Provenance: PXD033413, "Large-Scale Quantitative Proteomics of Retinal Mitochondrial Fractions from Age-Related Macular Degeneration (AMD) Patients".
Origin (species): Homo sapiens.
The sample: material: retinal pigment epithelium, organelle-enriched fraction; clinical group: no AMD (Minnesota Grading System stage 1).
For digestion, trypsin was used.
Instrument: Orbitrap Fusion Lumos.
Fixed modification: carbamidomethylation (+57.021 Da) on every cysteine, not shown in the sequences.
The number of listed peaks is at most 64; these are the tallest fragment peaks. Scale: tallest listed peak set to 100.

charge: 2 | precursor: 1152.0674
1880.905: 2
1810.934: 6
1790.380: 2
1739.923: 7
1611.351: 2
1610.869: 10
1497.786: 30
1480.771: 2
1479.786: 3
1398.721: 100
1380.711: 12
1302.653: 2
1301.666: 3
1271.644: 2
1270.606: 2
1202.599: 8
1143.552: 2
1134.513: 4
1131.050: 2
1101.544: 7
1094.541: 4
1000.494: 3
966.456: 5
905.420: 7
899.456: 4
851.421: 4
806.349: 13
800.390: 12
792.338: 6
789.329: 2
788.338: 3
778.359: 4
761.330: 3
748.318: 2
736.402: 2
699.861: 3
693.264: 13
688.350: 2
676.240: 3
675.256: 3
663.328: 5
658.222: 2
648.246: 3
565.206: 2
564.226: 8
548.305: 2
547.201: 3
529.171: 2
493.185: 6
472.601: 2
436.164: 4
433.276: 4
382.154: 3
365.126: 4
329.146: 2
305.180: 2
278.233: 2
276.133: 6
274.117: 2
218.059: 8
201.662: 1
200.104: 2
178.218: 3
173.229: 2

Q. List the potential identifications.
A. {"GCFQAEIVPVTTTVHDDKGTK": "near certain, 99%"}

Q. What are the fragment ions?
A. 200.10 internal-QA, 218.06 b2, 276.13 internal-FQ, 305.18 y3, 329.15 internal-QAE, 365.13 b3, 433.28 y4, 436.16 internal-CFQ, 493.19 b4, 547.20 b5-NH3, 548.31 y5, 564.23 b5, 663.33 y6, 675.26 b6-H2O, 676.24 b6-NH3, 693.26 b6, 699.86 y13++, 778.36 a7, 788.34 b7-H2O, 789.33 b7-NH3, 800.39 y7, 806.35 b7, 899.46 y8, 905.42 b8, 1000.49 y9, 1101.54 b10, 1143.55 precursor-NH3++, 1202.60 b11, 1301.67 y12, 1380.71 y13-H2O, 1398.72 y13, 1479.79 y14-H2O, 1480.77 y14-NH3, 1497.79 y14, 1610.87 y15, 1739.92 y16, 1810.93 y17

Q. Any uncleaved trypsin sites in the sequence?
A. 1 missed: after K18.

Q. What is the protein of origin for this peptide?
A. 3-ketoacyl-CoA thiolase, peroxisomal (ACAA1, P09110), residues 217 to 237.

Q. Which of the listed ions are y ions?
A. y3, y4, y5, y6, y7, y8, y9, y12, y13, y14, y15, y16 and y17.